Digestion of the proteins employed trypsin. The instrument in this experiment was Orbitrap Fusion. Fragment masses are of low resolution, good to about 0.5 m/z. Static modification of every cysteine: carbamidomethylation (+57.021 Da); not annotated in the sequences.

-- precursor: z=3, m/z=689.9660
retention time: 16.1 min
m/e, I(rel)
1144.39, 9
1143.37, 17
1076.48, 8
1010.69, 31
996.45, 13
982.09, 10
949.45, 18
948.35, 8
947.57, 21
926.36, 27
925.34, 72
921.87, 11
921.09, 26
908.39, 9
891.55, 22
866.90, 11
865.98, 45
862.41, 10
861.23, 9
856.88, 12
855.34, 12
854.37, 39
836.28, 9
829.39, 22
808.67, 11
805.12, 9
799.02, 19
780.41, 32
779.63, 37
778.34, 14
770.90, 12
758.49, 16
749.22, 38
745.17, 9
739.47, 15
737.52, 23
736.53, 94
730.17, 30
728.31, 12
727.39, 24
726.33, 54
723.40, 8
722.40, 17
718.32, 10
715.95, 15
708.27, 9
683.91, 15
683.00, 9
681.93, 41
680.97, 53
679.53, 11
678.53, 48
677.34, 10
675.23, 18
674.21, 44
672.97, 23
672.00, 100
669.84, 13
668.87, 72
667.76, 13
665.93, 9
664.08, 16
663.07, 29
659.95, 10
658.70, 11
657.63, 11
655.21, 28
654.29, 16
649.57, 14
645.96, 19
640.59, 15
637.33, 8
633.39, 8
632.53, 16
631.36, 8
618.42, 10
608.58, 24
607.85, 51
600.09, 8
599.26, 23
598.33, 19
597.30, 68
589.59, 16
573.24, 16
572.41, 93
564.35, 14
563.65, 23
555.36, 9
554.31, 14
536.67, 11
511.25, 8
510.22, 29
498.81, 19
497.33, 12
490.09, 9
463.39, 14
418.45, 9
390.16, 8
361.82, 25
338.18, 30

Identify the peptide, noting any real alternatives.
#1 NIAHDNLM(+15.99)AM(+15.99)AQESGDYR - very high, 99%

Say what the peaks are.
y2 at 338.18 | y4 at 510.22 | y5 at 597.30 | y6 at 726.33 | y7 at 854.37 | y9(2+) at 536.67 | y11(2+) at 645.96 | y16(2+) at 921.09 | b7 at 778.34 | b7(2+) at 390.16 | b9 at 996.45 | b9(2+) at 498.81 | b11(2+) at 607.85 | b12(2+) at 672.00 | b13(2+) at 736.53 | b14(2+) at 779.63 | b16(2+) at 865.98 | b17(2+) at 947.57 | y6-H2O at 708.27 | b8(2+) or y8(2+) at 463.39 | y10(2+) or b10(2+) at 572.41 | b8-NH3 or y8-NH3 at 908.39 | y8 or b8 at 925.34 | y4 13C at 511.25 | y5 13C at 598.33 | y6 13C at 727.39 | y7 13C at 855.34

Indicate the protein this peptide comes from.
C4a anaphylatoxin (LOC100059239, A0A9L0R7H5), residues 1211 to 1228.

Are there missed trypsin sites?
No.

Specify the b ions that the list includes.
b7, b9, b11, b12, b13, b14, b16 and b17.

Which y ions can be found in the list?
y2, y4, y5, y6, y7, y9, y11 and y16.